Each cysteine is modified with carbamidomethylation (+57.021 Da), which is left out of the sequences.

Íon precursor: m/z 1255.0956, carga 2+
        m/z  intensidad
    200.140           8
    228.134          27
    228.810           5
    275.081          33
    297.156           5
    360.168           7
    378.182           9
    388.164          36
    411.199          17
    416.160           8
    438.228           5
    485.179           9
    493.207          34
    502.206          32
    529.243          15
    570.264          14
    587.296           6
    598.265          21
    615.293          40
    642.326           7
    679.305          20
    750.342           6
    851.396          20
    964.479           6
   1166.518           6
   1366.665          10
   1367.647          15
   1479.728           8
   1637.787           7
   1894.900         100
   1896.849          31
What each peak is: 200.14 a2; 228.13 b2; 275.08 internal CN; 360.17 a3; 378.18 y3; 388.16 b3; 416.16 internal PCSA; 485.18 b4-NH3; 493.21 y4; 502.21 b4; 529.24 internal PCSAL; 587.30 a5; 598.27 b5-NH3; 615.29 b5; 642.33 internal PCSALL; 679.31 y6; 750.34 y7; 851.40 y8; 964.48 y9; 1166.52 y11; 1366.67 y13; 1479.73 y14; 1637.79 y16; 1894.90 y18
Match: NLCNIPCSALLSSDITASVN[+0.9840]CAK
Confidence: 99%
Elemental formula: C102H173N29O38S3 | Calculated mass: 2508.1658 Da | Bond coverage: 14 of 22 | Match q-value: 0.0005 | Protein match: Lysozyme C (LYZ, P00698) | Protein's organism: Gallus gallus

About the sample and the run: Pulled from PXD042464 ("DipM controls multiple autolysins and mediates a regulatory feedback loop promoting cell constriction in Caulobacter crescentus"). Sample source (organism): Caulobacter vibrioides. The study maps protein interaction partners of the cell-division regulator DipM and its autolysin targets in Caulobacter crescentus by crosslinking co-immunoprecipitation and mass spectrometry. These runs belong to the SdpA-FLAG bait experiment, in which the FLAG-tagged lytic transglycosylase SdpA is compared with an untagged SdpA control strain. Experimental condition: strain: NA1000 derivative; material: cells; extract: anti-FLAG co-immunoprecipitation after formaldehyde crosslinking. Proteolysis: trypsin. Note that the data were acquired on Q Exactive Plus with HCD fragmentation.